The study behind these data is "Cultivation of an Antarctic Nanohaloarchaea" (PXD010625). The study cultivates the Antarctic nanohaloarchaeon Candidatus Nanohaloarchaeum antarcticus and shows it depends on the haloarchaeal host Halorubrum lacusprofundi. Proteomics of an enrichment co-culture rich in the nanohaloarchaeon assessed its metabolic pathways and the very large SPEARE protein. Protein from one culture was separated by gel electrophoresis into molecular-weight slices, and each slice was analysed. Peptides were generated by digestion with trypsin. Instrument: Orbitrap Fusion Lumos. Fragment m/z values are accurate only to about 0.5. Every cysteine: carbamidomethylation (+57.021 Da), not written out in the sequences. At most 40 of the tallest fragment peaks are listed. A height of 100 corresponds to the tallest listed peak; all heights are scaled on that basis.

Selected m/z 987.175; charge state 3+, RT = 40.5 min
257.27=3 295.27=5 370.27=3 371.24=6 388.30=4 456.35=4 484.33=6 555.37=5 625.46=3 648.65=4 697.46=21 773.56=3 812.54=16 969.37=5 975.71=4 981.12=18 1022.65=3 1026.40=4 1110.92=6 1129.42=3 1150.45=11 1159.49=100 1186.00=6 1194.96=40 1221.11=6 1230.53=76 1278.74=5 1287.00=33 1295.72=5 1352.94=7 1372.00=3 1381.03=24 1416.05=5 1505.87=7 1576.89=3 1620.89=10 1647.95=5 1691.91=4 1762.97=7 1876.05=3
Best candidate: QAGMIAAPGLLALENVDRLVDDHANAER
Estimated probability: 90%
Close rivals: none
PTMs: none
Elemental formula: C125H207N39O42S
Calculated mass: 2958.4982 Da
Explained intensity: 84%
Backbone bonds with an ion: 11 of 27
Observed mass: 2958.503 Da
Order taken from the database: Q1-A2, G9-L11, A12-D17, R18-L19, V20-D22, H23-R28
What each peak is: 1159.49 = y_21^2, 1230.53 = y_23^2, 1194.96 = y_22^2, 1287.00 = y_24^2, 1381.03 = y_26^2, 697.46 = y_6, 981.12 = prec-H2O^3, 812.54 = y_7 or y_14^2, 1150.45 = y_21-H2O^2, 484.33 = b_5-NH3, 1110.92 = y_20^2, 371.24 = b_4-NH3, 969.37 = y_17^2, 1647.95 = b_17-NH3, 555.37 = b_6-NH3, 1278.74 = y_11-NH3, 1295.72 = y_11, 1026.40 = y_9, 648.65 = y_11^2, 388.30 = b_4, 257.27 = b_3, 1372.00 = y_26-H2O^2, 625.46 = b_7-H2O, 370.27 = b_4-H2O